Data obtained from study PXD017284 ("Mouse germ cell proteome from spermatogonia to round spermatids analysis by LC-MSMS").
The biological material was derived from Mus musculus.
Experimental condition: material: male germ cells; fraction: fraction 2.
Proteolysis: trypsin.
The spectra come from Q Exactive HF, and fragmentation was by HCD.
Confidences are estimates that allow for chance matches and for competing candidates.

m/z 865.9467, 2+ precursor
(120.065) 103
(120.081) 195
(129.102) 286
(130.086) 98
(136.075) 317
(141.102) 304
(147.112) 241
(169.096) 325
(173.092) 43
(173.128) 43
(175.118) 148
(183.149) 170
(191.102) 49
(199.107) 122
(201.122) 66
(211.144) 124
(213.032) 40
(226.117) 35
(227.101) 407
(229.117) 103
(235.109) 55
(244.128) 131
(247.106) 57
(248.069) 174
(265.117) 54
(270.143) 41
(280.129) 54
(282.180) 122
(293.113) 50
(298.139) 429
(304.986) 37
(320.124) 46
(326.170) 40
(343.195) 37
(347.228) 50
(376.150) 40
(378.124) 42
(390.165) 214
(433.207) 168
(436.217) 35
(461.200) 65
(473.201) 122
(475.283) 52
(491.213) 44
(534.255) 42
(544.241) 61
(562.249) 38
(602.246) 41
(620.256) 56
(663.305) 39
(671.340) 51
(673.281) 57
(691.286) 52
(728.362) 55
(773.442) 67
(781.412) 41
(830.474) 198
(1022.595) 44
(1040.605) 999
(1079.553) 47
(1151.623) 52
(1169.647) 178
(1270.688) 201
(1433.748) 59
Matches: {"APEYTEPLGGLQQSLK": "very high"}
Chemical formula: C77H123N19O26; Mass error: -5.7 ppm; Bond coverage: 10 of 15; Measured neutral mass: 1729.879 Da; Order not shown by the fragments: A1-P2, P7-L8, G10-Q12, S14-L15
Ion assignments:
129.102	y1-H2O
130.086	y1-NH3
136.075	Y immonium
141.102	a2
147.112	y1
169.096	b2
173.128	int SL-CO
183.149	int PL-CO
199.107	int PE-CO
201.122	int SL
211.144	int PL
227.101	int PE
247.106	int YT-H2O
265.117	int YT
270.143	a3
280.129	b3-H2O
293.113	int EY
298.139	b3
347.228	y3
390.165	int PEY
433.207	a4
461.200	b4
475.283	y4
491.213	int PEYT
534.255	a5
544.241	b5-H2O
562.249	b5
620.256	int PEYTE
673.281	b6-H2O
691.286	b6
773.442	y7
830.474	y8
1022.595	y10-H2O
1040.605	y10
1151.623	y11-H2O
1169.647	y11
1270.688	y12
1433.748	y13